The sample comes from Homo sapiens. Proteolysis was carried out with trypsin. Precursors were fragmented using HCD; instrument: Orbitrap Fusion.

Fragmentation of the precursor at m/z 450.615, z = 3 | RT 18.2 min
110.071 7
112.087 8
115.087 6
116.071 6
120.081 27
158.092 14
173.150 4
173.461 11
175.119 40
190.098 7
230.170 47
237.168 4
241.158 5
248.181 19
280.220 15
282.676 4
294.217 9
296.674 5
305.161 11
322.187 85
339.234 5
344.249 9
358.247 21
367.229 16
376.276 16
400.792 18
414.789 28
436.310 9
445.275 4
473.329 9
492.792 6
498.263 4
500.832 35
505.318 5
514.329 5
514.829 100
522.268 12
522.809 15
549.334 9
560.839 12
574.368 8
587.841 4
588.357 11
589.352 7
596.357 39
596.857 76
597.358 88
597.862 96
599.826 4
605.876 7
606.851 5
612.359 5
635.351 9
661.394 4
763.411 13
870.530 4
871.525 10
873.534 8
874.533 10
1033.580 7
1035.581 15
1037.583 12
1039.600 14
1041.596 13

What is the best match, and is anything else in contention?
- (tmt)-K(tmt)QLAEFR - 99%

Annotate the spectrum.
immonium R-NH3 (112.087), immonium F (120.081), y1-NH3 (158.092), y1 (175.119), intact tag (230.170), b1(2+) (294.217), y2-NH3 (305.161), y2 (322.187), b2(2+) (358.247), b3(2+) (414.789), b5(2+) (514.829), y4 (522.268), b6(2+) (588.357), y5 (635.351), y6 (763.411)

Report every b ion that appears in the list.
b1, b2, b3, b5 and b6.

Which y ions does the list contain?
y1, y2, y4, y5 and y6.

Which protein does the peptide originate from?
Cilia- and flagella-associated protein 263 (CFAP263, Q9H0I3), residues 311 to 317.